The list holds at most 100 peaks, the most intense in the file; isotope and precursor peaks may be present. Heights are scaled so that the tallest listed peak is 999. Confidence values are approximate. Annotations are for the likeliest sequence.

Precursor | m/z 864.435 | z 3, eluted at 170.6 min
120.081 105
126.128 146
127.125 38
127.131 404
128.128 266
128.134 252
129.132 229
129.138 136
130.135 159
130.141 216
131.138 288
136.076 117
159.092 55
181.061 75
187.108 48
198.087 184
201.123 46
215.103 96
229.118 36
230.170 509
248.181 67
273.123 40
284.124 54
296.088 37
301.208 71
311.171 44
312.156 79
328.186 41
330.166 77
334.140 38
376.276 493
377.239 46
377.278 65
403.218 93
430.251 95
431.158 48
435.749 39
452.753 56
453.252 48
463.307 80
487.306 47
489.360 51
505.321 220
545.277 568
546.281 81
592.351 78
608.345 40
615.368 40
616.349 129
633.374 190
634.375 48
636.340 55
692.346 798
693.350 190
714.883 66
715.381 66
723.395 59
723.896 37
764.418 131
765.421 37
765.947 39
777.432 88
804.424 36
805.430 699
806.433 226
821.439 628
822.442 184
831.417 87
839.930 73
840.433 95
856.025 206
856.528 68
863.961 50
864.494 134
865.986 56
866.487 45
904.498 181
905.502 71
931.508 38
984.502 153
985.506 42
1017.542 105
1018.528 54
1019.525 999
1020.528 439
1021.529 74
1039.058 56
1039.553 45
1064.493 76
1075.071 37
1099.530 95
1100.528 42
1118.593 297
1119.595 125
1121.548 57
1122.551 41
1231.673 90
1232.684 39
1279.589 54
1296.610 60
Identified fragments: 120.081 [Imm-F]; 126.128 [reporter ion]; 127.125 [reporter ion]; 127.131 [reporter ion]; 128.128 [reporter ion]; 128.134 [reporter ion]; 129.132 [reporter ion]; 129.138 [reporter ion]; 130.135 [reporter ion]; 130.141 [reporter ion]; 131.138 [reporter ion]; 136.076 [Imm-Y]; 187.108 [int(VD-CO)]; 215.103 [int(VD)]; 230.170 [whole tag]; 301.208 [b1]; 328.186 [int(IVD)]; 376.276 [y1]; 377.278 [y1 iso1]; 430.251 [b2]; 487.306 [y2-H2O]; 505.321 [y2]; 545.277 [b3]; 546.281 [b3 iso1]; 615.368 [y3-H2O]; 616.349 [y3-NH3]; 633.374 [y3]; 634.375 [y3 iso1]; 692.346 [b4]; 693.350 [b4 iso1]; 764.418 [y4]; 765.421 [y4 iso1]; 777.432 [a5]; 805.430 [b5]; 806.433 [b5 iso1]; 821.439 [y5]; 822.442 [y5 iso1]; 904.498 [b6]; 905.502 [b6 iso1]; 984.502 [y6]; 985.506 [y6 iso1]; 1019.525 [b7]; 1020.528 [b7 iso1]; 1021.529 [b7 iso2]; 1099.530 [y7]; 1100.528 [y7 iso1]; 1118.593 [b8]; 1119.595 [b8 iso1]; 1231.673 [b9]; 1232.684 [b9 iso1]; 1296.610 [y9-CH4SO]
Putative IDs:
1. [TMT6plex]-AEDFIVDVINM[Oxidation]DYGMQEK[TMT6plex] (prob. 90%)
Mods: a TMT 6/10/11-plex tag on the N-terminus, oxidation on M11 and a TMT 6/10/11-plex tag on K18
Chemical formula: C108[13C]8H181N23[15N]2O37S2
Calculated monoisotopic mass: 2590.2701 Da
Bond coverage: 16 of 17
Taxon: Homo sapiens
Order taken from the database: N10-M11

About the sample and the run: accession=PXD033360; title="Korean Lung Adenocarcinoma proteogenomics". Sample organism: Homo sapiens. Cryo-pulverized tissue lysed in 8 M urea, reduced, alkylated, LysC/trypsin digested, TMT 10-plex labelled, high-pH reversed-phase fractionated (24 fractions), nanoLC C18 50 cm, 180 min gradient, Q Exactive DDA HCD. Conditions of this sample: material: lung tissue; clinical group: never-smoker lung adenocarcinoma without EGFR or ALK alteration; extract: tryptic peptides, high-pH reversed-phase fraction, global proteome; fraction: 15. The sample was digested using trypsin. Mass spectrometer Q Exactive, fragmentation HCD.